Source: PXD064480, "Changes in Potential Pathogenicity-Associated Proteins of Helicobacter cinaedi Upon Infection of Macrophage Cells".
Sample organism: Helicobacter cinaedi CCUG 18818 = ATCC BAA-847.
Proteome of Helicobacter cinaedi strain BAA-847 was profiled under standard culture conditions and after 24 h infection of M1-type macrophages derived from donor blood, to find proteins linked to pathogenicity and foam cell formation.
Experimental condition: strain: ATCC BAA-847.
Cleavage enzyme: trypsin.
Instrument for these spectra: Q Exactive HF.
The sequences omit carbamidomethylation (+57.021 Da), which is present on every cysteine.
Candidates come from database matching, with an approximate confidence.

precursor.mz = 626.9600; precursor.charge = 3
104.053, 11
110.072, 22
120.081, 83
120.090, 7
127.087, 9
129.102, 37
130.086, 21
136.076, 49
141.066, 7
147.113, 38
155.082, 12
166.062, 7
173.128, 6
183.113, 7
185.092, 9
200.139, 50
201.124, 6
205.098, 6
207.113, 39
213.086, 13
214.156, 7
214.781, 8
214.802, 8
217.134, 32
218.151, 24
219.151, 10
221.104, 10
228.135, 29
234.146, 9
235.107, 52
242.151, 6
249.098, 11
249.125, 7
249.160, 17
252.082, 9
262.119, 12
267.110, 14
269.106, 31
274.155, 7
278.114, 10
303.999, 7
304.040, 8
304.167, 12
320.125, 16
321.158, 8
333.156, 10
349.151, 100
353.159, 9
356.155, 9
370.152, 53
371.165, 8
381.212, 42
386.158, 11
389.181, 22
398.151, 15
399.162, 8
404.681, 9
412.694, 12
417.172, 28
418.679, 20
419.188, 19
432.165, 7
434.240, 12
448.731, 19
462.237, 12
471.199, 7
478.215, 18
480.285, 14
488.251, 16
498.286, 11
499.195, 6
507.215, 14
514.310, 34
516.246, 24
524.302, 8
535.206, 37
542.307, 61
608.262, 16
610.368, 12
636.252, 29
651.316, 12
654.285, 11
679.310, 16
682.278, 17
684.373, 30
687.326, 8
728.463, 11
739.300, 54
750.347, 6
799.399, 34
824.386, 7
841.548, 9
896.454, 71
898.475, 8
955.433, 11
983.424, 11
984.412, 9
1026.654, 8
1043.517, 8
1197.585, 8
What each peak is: y1+ at 147.113; y2+ at 218.151; y3+ at 381.212; y4+ at 480.285; y6+ at 684.373; y7+ at 799.399; y8+ at 896.454; y8++ at 448.731; y9+ at 1043.517; y11+ at 1197.585; b2+ at 269.106; b3+ at 398.151; b4+ at 535.206; b5+ at 682.278; b6+ at 739.300; b6++ at 370.152; b7++ at 418.679; b8+ at 983.424; y1-H2O+ at 129.102; y1-NH3+ at 130.086; y2-H2O+ at 200.139; y2-NH3+ at 201.124; a4+ at 507.215; a5+ at 654.285; internal GFV at 304.167; internal DGF at 320.125; internal EHFG at 471.199; internal PDGFV at 516.246; internal PDGFVY at 679.310; imm M at 104.053; imm H at 110.072; imm F at 120.081; imm Y at 136.076
Match: MHEHFGPFPDGFVYAK [0.99]
Mods: none | Molecular formula: C90H119N21O22S | Calculated monoisotopic mass: 1877.8559 Da | Error: +1.2 ppm | Backbone bonds with an ion: 13 of 15 | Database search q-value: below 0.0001 | Source protein: Acetylornithine aminotransferase (argD, A0AAI8MPN4) | Observed mass: 1877.858 Da